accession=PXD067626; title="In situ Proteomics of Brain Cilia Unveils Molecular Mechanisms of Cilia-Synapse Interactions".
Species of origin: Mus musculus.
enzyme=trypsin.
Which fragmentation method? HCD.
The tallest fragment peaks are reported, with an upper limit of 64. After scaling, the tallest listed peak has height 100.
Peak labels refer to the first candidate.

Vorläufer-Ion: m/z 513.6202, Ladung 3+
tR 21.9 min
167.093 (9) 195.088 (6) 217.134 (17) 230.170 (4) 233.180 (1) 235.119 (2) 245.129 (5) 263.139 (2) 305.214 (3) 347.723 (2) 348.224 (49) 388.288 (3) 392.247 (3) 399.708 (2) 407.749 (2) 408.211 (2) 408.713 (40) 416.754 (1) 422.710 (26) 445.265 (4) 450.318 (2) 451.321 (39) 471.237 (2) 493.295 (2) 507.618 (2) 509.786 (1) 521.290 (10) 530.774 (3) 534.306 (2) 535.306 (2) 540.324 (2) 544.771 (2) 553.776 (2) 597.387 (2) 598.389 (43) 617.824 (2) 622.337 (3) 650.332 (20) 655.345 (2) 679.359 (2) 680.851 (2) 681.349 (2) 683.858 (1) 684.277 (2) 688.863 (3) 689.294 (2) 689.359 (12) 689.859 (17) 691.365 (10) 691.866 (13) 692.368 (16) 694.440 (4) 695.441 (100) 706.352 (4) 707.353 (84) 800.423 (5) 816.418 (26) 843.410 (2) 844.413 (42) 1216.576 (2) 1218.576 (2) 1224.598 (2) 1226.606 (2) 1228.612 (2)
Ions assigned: 167.093 = internal-GH-CO; 195.088 = internal-GH; 217.134 = internal-PF-CO; 235.119 = internal-HP; 245.129 = internal-PF; 305.214 = tag ion; 348.224 = y3++; 392.247 = b1; 416.754 = y4++; 422.710 = b5++; 445.265 = y5++; 451.321 = y1; 471.237 = b6++; 493.295 = a2; 507.618 = precursor-H2O+++; 509.786 = y6++; 521.290 = b2; 544.771 = b7++; 598.389 = y2; 622.337 = a3; 650.332 = b3; 679.359 = a4; 695.441 = y3; 707.353 = b4; 816.418 = a5; 844.413 = b5
Best candidate: (tmtpro)-SEEGHPFK(tmtpro)
Reliability: probable, 95%
Formula: C57[13C]14H109N13[15N]4O20
Theoretical neutral mass: 1537.8386 Da
Explained intensity: 74%
Backbone bonds with an ion: 7 of 7
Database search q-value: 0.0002
Source protein: Reticulon-3 (Rtn3, Q9ES97)
Residues: 838-845
Observed mass: 1537.839 Da
Order not fixed by the main ion series: none